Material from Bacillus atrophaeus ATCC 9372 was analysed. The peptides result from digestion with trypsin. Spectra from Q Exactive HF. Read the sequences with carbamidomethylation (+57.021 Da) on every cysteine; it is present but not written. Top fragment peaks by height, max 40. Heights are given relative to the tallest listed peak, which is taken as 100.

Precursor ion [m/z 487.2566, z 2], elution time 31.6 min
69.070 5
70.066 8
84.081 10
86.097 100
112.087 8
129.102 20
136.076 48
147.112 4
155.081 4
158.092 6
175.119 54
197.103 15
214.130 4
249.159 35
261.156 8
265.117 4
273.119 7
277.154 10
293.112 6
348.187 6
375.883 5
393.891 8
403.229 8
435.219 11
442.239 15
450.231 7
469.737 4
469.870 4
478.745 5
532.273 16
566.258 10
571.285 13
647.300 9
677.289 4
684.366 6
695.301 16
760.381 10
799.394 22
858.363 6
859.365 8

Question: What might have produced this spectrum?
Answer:
1) GRLDEIDR, probability 99%

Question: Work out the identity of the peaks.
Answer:
mz,ion
86.10,immonium L/I
112.09,immonium R-NH3
158.09,y1-NH3
175.12,y1
197.10,b2-NH3
214.13,b2
273.12,y2-NH3
403.23,y3
442.24,b4
450.23,y7-NH3++
478.75,prec-NH3++
532.27,y4
571.29,b5
647.30,y5
684.37,b6
760.38,y6
799.39,b7
Apparently also in the isolation window: IYEMSSNK [z=2] - y1 147.11, y2 261.16, b2 277.15, y3 348.19, y4 435.22, y5 566.26, y6 695.30, y7 858.36